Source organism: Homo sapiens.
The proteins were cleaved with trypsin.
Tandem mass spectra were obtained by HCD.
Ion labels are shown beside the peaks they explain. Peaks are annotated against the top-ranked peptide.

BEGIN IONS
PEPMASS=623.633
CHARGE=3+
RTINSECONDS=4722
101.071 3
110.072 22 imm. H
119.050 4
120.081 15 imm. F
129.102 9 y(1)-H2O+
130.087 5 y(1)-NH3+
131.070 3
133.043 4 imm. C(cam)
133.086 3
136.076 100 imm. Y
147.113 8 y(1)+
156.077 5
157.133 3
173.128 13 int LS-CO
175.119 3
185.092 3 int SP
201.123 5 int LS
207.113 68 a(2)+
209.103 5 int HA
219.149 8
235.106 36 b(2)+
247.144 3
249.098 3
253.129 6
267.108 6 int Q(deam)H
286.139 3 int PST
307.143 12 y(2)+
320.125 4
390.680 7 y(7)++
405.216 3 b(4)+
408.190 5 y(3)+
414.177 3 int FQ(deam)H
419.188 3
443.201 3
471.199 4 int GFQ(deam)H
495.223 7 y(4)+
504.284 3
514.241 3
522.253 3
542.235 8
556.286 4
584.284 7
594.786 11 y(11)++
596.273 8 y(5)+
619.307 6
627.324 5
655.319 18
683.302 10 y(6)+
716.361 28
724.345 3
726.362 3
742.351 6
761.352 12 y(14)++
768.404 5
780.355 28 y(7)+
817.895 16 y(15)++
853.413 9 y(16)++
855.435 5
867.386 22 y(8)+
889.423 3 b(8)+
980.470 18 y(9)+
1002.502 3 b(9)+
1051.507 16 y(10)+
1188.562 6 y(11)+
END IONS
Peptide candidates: {"YALGFQ(deam)HALSPSTSTC(cam)K": "secure, 99%"}
Calculated mass: 1867.8774 Da
Intensity explained: 76%
Protein's organism: Homo sapiens
Observed mass: 1867.877 Da
Order not fixed by the main ion series: F5-Q6